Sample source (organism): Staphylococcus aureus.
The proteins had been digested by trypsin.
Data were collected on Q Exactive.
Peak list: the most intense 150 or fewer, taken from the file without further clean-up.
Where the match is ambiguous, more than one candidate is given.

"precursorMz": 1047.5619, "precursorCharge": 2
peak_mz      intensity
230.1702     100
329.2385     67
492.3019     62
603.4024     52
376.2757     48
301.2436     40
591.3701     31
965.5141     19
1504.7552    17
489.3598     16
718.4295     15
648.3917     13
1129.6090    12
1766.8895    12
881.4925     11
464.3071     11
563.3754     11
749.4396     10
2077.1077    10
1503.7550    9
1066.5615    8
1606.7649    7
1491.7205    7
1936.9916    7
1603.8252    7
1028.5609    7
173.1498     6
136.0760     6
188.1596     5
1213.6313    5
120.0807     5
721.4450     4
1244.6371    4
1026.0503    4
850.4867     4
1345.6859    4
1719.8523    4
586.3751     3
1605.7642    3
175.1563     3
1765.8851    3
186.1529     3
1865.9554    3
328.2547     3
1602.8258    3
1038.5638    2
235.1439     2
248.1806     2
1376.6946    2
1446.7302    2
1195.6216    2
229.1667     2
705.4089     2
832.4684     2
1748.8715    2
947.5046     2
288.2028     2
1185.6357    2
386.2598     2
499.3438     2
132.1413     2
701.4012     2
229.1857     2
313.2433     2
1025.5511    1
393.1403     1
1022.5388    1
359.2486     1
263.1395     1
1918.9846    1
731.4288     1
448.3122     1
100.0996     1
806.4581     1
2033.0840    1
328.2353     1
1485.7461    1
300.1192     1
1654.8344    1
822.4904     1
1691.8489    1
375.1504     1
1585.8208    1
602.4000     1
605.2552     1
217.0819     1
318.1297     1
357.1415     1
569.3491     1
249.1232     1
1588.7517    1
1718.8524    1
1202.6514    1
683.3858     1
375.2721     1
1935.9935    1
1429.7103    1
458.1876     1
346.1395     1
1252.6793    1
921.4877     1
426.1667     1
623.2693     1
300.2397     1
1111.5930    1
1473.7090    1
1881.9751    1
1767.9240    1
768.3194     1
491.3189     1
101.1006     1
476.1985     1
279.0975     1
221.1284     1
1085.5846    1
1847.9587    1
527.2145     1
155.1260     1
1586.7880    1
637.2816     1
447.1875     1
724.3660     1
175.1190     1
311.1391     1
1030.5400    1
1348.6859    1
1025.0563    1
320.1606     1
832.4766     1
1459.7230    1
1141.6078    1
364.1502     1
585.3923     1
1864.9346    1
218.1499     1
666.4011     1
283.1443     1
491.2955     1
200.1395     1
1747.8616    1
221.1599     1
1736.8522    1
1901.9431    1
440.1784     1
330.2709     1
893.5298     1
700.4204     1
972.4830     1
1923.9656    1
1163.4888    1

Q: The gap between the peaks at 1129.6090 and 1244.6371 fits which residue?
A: The gap equals 115.0281 and corresponds to aspartate (D), which has a residue mass of 115.0269.

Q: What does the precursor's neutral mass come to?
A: 2093.109 Da, from (m/z − 1.00728) × 2.

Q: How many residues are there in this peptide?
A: Its length is 14 residues.

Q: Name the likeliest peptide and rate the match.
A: [+229.1629]-VYVGTTDTFYDNIK[+229.1629]
Probability: 0.99
Also possible: none in contention

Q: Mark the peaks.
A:
m/z 120.0807: immonium F
m/z 136.0760: immonium Y
m/z 217.0819: int(TD)
m/z 221.1284: int(TF-CO)
m/z 230.1702: whole tag
m/z 235.1439: int(YV-CO)
m/z 249.1232: int(TF)
m/z 263.1395: int(YV)
m/z 279.0975: int(YD)
m/z 283.1443: int(FY-CO)
m/z 300.1192: int(TTD-H2O)
m/z 301.2436: a1
m/z 311.1391: int(FY)
m/z 318.1297: int(TTD)
m/z 320.1606: int(YVG)
m/z 329.2385: b1
m/z 346.1395: int(DTF-H2O)
m/z 359.2486: y1-NH3
m/z 364.1502: int(DTF)
m/z 375.1504: int(GTTD)
m/z 376.2757: y1
m/z 393.1403: int(YDN)
m/z 426.1667: int(FYD)
m/z 464.3071: a2
m/z 489.3598: y2
m/z 492.3019: b2
m/z 527.2145: int(DTFY)
m/z 563.3754: a3
m/z 585.3923: y3-H2O
m/z 586.3751: y3-NH3
m/z 591.3701: b3
m/z 603.4024: y3
m/z 648.3917: b4
m/z 700.4204: y4-H2O
m/z 701.4012: y4-NH3
m/z 718.4295: y4
m/z 721.4450: a5
m/z 731.4288: b5-H2O
m/z 749.4396: b5
m/z 822.4904: a6
m/z 832.4766: b6-H2O
m/z 850.4867: b6
m/z 881.4925: y5
m/z 947.5046: b7-H2O
m/z 965.5141: b7
m/z 1028.5609: y6
m/z 1038.5638: p-H2O++
m/z 1066.5615: b8
m/z 1111.5930: y7-H2O
m/z 1129.6090: y7
m/z 1185.6357: a9
m/z 1195.6216: b9-H2O
m/z 1213.6313: b9
m/z 1244.6371: y8
m/z 1345.6859: y9
m/z 1376.6946: b10
m/z 1429.7103: y10-NH3
m/z 1446.7302: y10
m/z 1473.7090: b11-H2O
m/z 1485.7461: y11-H2O
m/z 1491.7205: b11
m/z 1503.7550: y11
m/z 1602.8258: y12
m/z 1605.7642: b12
m/z 1718.8524: b13
m/z 1747.8616: y13-H2O
m/z 1748.8715: y13-NH3
m/z 1765.8851: y13

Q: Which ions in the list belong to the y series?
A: y1, y2, y3, y4, y5, y6, y7, y8, y9, y10, y11, y12 and y13.